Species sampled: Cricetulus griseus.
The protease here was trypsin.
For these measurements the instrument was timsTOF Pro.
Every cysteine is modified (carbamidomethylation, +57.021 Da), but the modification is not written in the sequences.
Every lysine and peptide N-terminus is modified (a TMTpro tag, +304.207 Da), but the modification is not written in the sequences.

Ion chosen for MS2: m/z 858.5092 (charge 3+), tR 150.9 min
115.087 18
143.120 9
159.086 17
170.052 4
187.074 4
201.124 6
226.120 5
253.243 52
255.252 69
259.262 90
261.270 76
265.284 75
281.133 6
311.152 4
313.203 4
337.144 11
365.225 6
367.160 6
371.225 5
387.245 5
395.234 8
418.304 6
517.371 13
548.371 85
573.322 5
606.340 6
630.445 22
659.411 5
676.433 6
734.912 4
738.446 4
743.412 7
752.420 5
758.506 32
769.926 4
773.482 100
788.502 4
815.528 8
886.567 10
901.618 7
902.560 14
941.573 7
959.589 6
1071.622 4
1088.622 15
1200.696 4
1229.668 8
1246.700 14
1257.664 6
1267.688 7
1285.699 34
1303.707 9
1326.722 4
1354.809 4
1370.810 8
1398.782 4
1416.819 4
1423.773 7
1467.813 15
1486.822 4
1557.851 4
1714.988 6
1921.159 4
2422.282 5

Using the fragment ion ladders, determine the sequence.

The precursor sits at m/z 858.5092 with charge 3+, so the neutral mass is 2572.506 Da.

The y ladder begins at 19.018 (water plus a proton) and is read from the C-terminus:
y2 548.371: +529.353 = tentatively K(+304.21) + P, order unknown
y3 676.433: +128.062 = Q
y4 773.482: +97.049 = P
y5 886.567: +113.085 = L/I
Difference between MH+ and the last y ion: 1686.95 = unidentified residues

b series (read from the N-terminus; start 1.007, a proton):
b1 418.304: +417.297 = L/I with the terminal +304.21
b2 517.371: +99.067 = V
b3 630.445: +113.074 = L/I
b4 758.506: +128.061 = Q
b5 815.528: +57.022 = G
b6 902.560: +87.032 = S
b7 959.589: +57.029 = G
b8 1088.622: +129.033 = E
b10 1246.700: +158.078 = tentatively A + S, or G + T, order unknown
b11 1303.707: +57.007 = G

Given the precursor mass, the b ion at 1303.707 and the y ion at 886.567 break bonds that are 384.25 apart: unidentified residues

Sequence with mass gaps: LVLQGSGE[gap 158.078]G[gap 384.25]LPQ[gap 529.353]. Read L as L or I.

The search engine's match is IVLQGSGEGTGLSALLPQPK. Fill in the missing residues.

Gap 158.078 -> GT (158.069)
Gap 384.25 -> LSAL (384.237)
Gap 529.353 -> PK[TMTpro] (529.355)
Total: 2572.509 Da calculated, 2572.506 Da from the precursor.

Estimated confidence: high, 99%
Assignments: {"internal LS": 201.124, "internal PQ": 226.120, "y4++": 387.245, "b1": 418.304, "b2": 517.371, "y2": 548.371, "b3": 630.445, "y3-NH3": 659.411, "y3": 676.433, "b4": 758.506, "y4": 773.482, "b5": 815.528, "y5": 886.567, "b6": 902.560, "b7-H2O": 941.573, "b7": 959.589, "b8-NH3": 1071.622, "b8": 1088.622, "b10-NH3": 1229.668, "b10": 1246.700, "b11-H2O": 1285.699, "b11": 1303.707, "b12-H2O": 1398.782, "b12": 1416.819, "b13-NH3": 1486.822, "b14-NH3": 1557.851}